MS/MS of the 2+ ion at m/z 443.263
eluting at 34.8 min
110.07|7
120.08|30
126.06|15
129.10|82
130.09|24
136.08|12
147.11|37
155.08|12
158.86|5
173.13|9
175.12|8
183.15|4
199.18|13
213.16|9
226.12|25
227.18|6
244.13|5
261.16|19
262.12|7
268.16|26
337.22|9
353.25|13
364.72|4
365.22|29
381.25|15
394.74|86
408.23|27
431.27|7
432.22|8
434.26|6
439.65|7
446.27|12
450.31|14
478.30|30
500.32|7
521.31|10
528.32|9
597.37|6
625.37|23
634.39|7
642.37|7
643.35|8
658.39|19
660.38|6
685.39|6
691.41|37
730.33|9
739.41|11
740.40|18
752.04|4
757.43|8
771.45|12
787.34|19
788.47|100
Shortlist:
* PPGLIFNK | 99%
Mods: none | Chemical formula: C43H68N10O10 | Calculated mass: 884.5120 Da | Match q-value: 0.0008 | Precursor neutral mass: 884.511 Da
Fragment ions:
120.08 imm. F
129.10 y1-18
130.09 y1-17
147.11 y1
155.08 PG internal
199.18 LI-28 internal
227.18 LI internal
244.13 y2-17
261.16 y2
262.12 FN internal
268.16 PGL internal
337.22 a4
365.22 b4
381.25 PGLI internal
394.74 y7^2
408.23 y3
431.27 GLIF internal
450.31 a5
478.30 b5
521.31 y4
528.32 PGLIF internal
597.37 a6
625.37 b6
634.39 y5
691.41 y6
739.41 b7
771.45 y7-17
788.47 y7

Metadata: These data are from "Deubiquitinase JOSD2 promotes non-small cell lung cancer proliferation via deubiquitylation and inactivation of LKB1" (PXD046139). The origin of the sample is Homo sapiens. The sample was digested using trypsin. How were the spectra acquired? On Q Exactive Plus, using HCD.